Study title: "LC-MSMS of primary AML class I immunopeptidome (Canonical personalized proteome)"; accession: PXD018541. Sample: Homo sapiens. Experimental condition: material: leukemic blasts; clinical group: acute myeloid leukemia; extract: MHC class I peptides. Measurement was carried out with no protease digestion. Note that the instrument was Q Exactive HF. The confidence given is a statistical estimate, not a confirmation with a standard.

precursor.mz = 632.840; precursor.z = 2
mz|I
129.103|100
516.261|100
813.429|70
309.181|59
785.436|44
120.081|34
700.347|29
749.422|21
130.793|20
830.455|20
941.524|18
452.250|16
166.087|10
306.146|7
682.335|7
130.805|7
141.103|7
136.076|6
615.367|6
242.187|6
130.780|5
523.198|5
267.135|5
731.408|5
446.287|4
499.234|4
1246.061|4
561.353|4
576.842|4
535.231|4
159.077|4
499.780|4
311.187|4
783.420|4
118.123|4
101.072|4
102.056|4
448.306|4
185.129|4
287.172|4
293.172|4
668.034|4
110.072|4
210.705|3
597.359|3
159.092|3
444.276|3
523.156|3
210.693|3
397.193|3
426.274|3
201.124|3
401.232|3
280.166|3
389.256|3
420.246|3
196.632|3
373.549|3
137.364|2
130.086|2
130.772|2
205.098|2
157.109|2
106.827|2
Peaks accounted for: immonium F = 120.081; internal GT = 159.077; y1 = 166.087; internal SI = 201.124; internal IK = 242.187; y2 = 267.135; internal KGT = 287.172; y3-H2O = 306.146; b3 = 401.232; internal PSIK = 426.274; y4 = 452.250; b4-NH3 = 499.234; b9²⁺ = 499.780; b4 = 516.261; b6-H2O = 682.335; b6 = 700.347; y7-H2O = 731.408; y7 = 749.422; a7 = 785.436; b7 = 813.429; b8 = 941.524
Best hit: RMLDPSIKGTF 99%
Calculated monoisotopic mass: 1263.6645 Da | Bonds covered: 7 of 10 | Protein: Methionine adenosyltransferase 2 subunit beta (MAT2B, Q9NZL9) | Location: 238-248 | Taxon: Homo sapiens | Measured neutral mass: 1263.665 Da